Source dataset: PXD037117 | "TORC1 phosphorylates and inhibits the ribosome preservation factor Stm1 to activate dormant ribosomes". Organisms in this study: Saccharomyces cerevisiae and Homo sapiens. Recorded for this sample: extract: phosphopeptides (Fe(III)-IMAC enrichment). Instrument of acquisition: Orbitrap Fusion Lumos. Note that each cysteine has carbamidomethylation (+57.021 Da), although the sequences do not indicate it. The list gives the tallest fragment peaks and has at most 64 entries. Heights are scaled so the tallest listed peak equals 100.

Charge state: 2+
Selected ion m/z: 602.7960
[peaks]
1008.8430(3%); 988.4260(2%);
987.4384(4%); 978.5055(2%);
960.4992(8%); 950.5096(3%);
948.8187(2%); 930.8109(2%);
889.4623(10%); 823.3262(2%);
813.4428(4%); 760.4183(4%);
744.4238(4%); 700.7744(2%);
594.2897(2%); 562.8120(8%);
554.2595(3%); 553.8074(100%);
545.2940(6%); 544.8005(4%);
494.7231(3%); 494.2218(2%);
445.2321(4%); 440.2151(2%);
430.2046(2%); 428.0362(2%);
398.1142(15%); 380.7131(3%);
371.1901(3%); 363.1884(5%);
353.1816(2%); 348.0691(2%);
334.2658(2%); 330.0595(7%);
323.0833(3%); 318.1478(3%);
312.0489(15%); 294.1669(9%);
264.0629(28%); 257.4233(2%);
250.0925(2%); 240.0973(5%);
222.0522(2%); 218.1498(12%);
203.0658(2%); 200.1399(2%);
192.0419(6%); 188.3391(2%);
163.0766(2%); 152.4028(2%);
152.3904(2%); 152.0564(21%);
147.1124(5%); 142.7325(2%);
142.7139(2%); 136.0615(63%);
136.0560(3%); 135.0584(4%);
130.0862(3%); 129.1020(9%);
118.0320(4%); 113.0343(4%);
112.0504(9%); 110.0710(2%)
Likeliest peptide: RHS(ph)LGLNEAK [0.99]
PTMs: phosphorylation on S3
Elemental formula: C47H82N17O18P
Calculated monoisotopic mass: 1203.5761 Da
Mass error: +1.1 ppm
Residues whose order the peaks leave open: R1-H2, L4-E8
Assigned peaks: 553.8074 -> p-H3PO4^2, 218.1498 -> y2, 889.4623 -> b8-H3PO4, 129.1020 -> y1-H2O, 294.1669 -> b2, 960.4992 -> b9-H3PO4, 147.1124 -> y1, 363.1884 -> b3-H3PO4, 987.4384 -> b8, 760.4183 -> b7-H3PO4, 744.4238 -> y7, 813.4428 -> y8-H3PO4, 445.2321 -> b8-H3PO4^2, 130.0862 -> y1-NH3, 380.7131 -> b7-H3PO4^2, 494.7231 -> b8^2 M+1, 950.5096 -> y9-H3PO4, 494.2218 -> b8^2, 200.1399 -> y2-H2O, 110.0710 -> Imm-H, 988.4260 -> b8 M+1